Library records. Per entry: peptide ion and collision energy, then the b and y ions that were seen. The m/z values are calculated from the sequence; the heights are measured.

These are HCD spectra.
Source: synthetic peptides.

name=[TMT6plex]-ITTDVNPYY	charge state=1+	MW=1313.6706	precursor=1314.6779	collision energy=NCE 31
Ion m/z  I(rel)  ion
343.254  15  b1+
345.145  2  y2+
442.197  5  y3+
444.302  10  b2+
545.350  7  b3+
556.240  2  y4+
660.377  100  b4+
759.445  39  b5+
873.488  75  b6+
970.541  8  b7+
1133.604  9  b8+

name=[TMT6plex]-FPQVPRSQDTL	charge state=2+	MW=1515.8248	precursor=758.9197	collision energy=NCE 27
Ion m/z  I(rel)  ion
233.150  1  y2+
377.239  97  b1+
474.291  1  b2+
477.790  5  b6++
521.306  2  b7++
570.804  8  y10++
585.335  4  b8++
602.350  5  b3+
642.849  100  b9++
693.372  9  b10++
701.418  21  b4+
816.421  10  y7+
915.489  2  y8+
1043.548  1  y9+
1140.601  48  y10+

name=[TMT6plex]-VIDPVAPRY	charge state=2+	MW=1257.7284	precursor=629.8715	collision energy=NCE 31
Ion m/z  I(rel)  ion
329.239  9  b1+
435.235  2  y3+
442.323  4  b2+
506.272  1  y4+
539.335  13  b8++
557.350  93  b3+
654.402  2  b4+
702.393  100  y6+
753.471  5  b5+
817.420  2  y7+
824.508  8  b6+
930.504  6  y8+

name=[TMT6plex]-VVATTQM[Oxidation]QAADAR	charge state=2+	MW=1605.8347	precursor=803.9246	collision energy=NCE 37
Ion m/z  I(rel)  ion
175.119  20  y1+
246.156  100  y2+
329.239  47  b1+
361.183  3  y3+
428.307  28  b2+
432.220  3  y4+
499.344  19  b3+
503.257  3  y5+
600.392  14  b4+
631.316  5  y6+
701.440  10  b5+
829.498  13  b6+
976.534  2  b7+
1007.457  1  y9+
1108.505  2  y10+
1179.542  3  y11+
1278.611  3  y12+
1361.693  2  b11+

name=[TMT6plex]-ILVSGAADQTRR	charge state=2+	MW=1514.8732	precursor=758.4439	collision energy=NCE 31
Ion m/z  I(rel)  ion
175.119  100  y1+
331.220  6  y2+
343.254  30  b1+
456.338  27  b2+
555.407  21  b3+
560.326  49  y4+
587.320  4  y11++
642.439  8  b4+
671.388  24  b11++
675.353  4  y5+
699.460  3  b5+
746.390  9  y6+
770.497  5  b6+
874.449  4  y8+
956.561  71  b8+
961.481  10  y9+
1060.549  25  y10+
1173.633  9  y11+
1185.668  3  b10+
1341.769  53  b11+

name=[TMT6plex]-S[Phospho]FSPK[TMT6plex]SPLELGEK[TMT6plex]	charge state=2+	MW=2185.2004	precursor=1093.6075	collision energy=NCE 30
Ion m/z  I(rel)  ion
376.276  87  y1+
397.169  27  b1+
505.318  23  y2+
562.340  61  y3+
631.269  13  b3+
675.424  62  y4+
778.477  100  y10++
804.466  21  y5+
821.993  36  y11++
895.527  49  y12++
1014.603  79  y7+
1085.580  35  b5+
1101.635  39  y8+
1555.946  39  y10+
1642.978  8  y11+

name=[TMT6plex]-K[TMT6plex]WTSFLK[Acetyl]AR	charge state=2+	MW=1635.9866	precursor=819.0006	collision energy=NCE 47
Ion m/z  I(rel)  ion
175.119  100  y1+
246.156  16  y2+
416.262  15  y3+
481.297  61  b4++
529.346  8  y4+
554.831  24  b5++
587.428  52  b1+
676.414  16  y5+
763.446  11  y6+
773.507  13  b2+
864.494  6  y7+
874.555  9  b3+
961.587  18  b4+
1050.573  13  y8+
1108.656  8  b5+
1462.882  8  b8+